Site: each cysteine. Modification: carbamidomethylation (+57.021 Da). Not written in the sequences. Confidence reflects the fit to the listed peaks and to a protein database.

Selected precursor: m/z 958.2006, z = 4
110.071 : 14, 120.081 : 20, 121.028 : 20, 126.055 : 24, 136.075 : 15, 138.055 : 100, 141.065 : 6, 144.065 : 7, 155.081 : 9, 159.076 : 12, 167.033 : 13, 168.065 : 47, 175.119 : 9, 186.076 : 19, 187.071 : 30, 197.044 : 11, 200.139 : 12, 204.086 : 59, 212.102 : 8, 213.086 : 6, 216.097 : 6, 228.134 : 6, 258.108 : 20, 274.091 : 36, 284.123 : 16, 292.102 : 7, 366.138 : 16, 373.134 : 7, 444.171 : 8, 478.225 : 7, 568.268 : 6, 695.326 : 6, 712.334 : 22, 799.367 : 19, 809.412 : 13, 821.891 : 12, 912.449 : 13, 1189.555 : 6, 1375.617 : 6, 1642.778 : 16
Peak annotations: 175.119 -> y1, 478.225 -> y4, 712.334 -> y6, 799.367 -> y7, 912.449 -> y8, 1189.555 -> y10, 1375.617 -> y12, 1642.778 -> y15, 821.891 -> y15++, 187.071 -> b2, 258.108 -> b3, 373.134 -> b4, 444.171 -> b5, 159.076 -> a2, 228.134 -> int(GLG), 568.268 -> int(PGLGEN), 110.071 -> Imm-H, 120.081 -> Imm-F, 136.075 -> Imm-Y
ID: GEADAVNLDGGFAYIAGHCGLVPGLGENYLSPHSSER, probability 90%
Modified residues: only the fixed ones
Formula: C166H249N47O56S
Calculated mass: 3828.7802 Da
Share of listed intensity explained: 36%
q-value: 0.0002
Order taken from the database: G1-E2, V6-V22, P23-L25, G26-E27, N28-Y29, P32-H33, S34-E36

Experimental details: The sample material stems from Rattus norvegicus. Conditions of this sample: method: nanoLC-MS/MS, data-dependent acquisition, label-free. Peptides were produced with trypsin as the protease.